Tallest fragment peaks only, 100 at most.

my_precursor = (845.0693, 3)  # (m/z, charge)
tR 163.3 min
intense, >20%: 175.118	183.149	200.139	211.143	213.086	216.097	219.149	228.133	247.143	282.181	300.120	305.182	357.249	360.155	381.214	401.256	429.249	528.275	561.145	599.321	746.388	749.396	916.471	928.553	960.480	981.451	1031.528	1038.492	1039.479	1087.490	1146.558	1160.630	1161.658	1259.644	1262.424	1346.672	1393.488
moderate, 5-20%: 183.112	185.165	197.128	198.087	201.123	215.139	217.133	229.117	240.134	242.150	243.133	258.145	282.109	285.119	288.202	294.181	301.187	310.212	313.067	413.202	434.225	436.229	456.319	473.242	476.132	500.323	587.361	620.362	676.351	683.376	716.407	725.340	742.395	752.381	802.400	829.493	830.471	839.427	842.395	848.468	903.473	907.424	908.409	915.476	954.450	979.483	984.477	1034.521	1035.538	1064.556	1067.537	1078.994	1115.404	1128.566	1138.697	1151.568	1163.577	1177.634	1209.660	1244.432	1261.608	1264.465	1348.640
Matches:
  FVIPDFMSFTSH(+57.02)IDELYESAK	probable, 90%
Elemental formula: C117H169N25O36S
Monoisotopic mass: 2532.1883 Da
Precursor error: -0.9 ppm
Backbone bonds with an ion: 12 of 20
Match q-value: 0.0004
From protein: Glutaminase kidney isoform, mitochondrial (Gls, D3Z7P3)
Location: 224-244
Peak assignments:
mz,ion
305.182,y3
434.225,y4
839.427,y7
954.450,y8
1067.537,y9
1261.608,y10
1348.640,y11
725.340,y12^2+
842.395,y14^2+
981.451,y16^2+
1087.490,y18^2+
247.143,b2
200.139,y2-H2O
201.123,y2-NH3
1078.994,y18-NH3^2+
219.149,a2

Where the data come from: Organism(s): Mus musculus. Sample conditions: genotype: wild type. The proteins underwent trypsin digestion. How were the spectra acquired? On Q Exactive Plus, using HCD.